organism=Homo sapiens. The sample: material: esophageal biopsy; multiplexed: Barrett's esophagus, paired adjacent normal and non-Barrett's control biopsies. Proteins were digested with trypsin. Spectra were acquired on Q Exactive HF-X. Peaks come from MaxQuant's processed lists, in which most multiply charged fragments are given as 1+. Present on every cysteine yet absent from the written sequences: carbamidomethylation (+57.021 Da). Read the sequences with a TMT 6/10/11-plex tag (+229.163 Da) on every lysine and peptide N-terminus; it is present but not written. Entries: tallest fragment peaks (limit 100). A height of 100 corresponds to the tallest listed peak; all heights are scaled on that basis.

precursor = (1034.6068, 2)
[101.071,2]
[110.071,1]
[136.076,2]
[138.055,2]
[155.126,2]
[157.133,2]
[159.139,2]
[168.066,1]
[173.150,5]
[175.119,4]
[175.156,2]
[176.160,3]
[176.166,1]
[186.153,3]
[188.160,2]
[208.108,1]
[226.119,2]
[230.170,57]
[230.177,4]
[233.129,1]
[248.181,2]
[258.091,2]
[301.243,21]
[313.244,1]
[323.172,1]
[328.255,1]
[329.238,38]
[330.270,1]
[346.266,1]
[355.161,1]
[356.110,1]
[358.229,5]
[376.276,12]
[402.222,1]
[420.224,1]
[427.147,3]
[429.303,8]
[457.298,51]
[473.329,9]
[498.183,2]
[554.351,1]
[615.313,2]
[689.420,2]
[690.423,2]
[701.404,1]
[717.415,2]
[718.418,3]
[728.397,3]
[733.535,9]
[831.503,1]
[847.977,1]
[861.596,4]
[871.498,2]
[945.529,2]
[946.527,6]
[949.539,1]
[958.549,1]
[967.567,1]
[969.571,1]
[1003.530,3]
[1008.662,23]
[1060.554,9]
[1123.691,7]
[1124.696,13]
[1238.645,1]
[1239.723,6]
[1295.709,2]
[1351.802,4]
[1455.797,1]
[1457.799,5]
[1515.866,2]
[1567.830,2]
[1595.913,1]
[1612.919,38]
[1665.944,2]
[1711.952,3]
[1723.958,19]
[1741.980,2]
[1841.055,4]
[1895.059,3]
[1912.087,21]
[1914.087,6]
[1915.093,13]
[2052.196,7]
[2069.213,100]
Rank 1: VQPYLDDFQKK, secure
Calculated mass: 2067.1973 Da; Explained intensity: 42%; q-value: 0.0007; Protein match: Apolipoprotein A-I (APOA1, P02647); Precursor neutral mass: 2067.199 Da
What each peak is:
mz,ion
101.071,imm. Q
136.076,imm. Y
230.170,intact tag
301.243,a1
329.238,b1
376.276,y1
429.303,a2
457.298,b2
554.351,b3
689.420,a4
717.415,b4
733.535,y2
861.596,y3
945.529,b6
1008.662,y4
1060.554,b7
1123.691,y5
1351.802,y7